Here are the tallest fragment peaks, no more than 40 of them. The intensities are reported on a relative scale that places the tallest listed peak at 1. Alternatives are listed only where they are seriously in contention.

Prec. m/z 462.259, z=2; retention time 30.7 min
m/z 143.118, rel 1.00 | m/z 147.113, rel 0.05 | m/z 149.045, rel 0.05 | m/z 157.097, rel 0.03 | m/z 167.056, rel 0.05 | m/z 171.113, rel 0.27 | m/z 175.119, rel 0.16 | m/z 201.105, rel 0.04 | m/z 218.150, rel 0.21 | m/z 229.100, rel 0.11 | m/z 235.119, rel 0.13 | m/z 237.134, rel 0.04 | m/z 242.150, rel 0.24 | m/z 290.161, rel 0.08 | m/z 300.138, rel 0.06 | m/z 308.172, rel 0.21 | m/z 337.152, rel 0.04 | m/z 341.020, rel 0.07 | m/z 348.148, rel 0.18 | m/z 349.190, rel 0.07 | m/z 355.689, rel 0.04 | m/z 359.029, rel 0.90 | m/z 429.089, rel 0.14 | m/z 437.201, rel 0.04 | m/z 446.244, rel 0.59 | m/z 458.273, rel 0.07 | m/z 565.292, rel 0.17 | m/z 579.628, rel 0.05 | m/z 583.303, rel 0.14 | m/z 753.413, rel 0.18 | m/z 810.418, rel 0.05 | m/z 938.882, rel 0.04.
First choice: GIAVHPMAK (secure)
Modified residues: none
Theoretical neutral mass: 922.5059 Da
Matched intensity: 61%
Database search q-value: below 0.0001
Protein: Pro-epidermal growth factor (EGF, F7B762)
Precursor neutral mass: 922.503 Da
Order not fixed by the main ion series: G1-I2
Fragment annotation:
| m/z | ion |
|---|---|
| 143.118 | a2+ |
| 147.113 | y1+ |
| 171.113 | b2+ |
| 201.105 | int(PM-CO) |
| 218.150 | y2+ |
| 229.100 | int(PM) |
| 235.119 | int(HP) |
| 237.134 | int(VH) |
| 242.150 | b3+ |
| 300.138 | int(PMA) |
| 308.172 | int(AVH) |
| 349.190 | y3+ |
| 446.244 | y4+ |
| 583.303 | y5+ |
| 753.413 | y7+ |

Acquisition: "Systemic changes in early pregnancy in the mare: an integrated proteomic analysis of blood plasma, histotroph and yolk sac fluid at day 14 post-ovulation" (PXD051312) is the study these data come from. Material from Equus caballus was analysed. Digestion: trypsin. Fragmentation mode: HCD.